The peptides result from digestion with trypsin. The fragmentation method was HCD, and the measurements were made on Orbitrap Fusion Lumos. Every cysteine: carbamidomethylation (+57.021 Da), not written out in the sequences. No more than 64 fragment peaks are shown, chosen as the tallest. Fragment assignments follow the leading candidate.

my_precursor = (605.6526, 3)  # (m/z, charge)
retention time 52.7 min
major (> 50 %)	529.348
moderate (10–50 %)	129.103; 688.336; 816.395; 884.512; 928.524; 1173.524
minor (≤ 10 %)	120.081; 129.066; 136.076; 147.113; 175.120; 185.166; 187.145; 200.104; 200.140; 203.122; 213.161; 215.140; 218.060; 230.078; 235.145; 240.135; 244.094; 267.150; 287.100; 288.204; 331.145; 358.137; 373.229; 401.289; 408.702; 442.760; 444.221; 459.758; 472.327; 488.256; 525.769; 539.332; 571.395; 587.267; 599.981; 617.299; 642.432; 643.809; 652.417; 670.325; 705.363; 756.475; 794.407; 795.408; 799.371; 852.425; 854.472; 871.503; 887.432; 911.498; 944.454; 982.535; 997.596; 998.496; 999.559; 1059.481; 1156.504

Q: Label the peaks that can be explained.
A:
mz,ion
175.120,y1 +R
288.204,y2 +L
401.289,y3 +L
472.327,y4 +A
529.348,y5 +G
642.432,y6 +I
756.475,y7 +N
871.503,y8 +D
928.524,y9 +G
999.559,y10 +A
816.395,b7
408.702,b7++
887.432,b8 +A
444.221,b8++
944.454,b9 +G
1059.481,b10 +D
1173.524,b11 +N
587.267,b11++
643.809,b12++ +I
854.472,y8-NH3
911.498,y9-NH3
982.535,y10-NH3
240.135,b2-NH3
799.371,b7-NH3
1156.504,b11-NH3
599.981,parent-NH3+++
129.066,AG internal
230.078,DN internal
244.094,AGD internal
287.100,GDN internal
331.145,AMAG internal
358.137,AGDN internal

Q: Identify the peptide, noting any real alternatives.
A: KQLDEAMAGDNIGALLR
Posterior probability: 0.99

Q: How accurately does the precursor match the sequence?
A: The theoretical value, m/z 605.6525, yields a relative error of +0.2 ppm.

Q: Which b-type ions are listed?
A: b7, b8, b9, b10, b11 and b12.

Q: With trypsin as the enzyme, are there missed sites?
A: 1 altogether: after K1.

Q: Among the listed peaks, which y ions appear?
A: y1, y2, y3, y4, y5, y6, y7, y8, y9 and y10.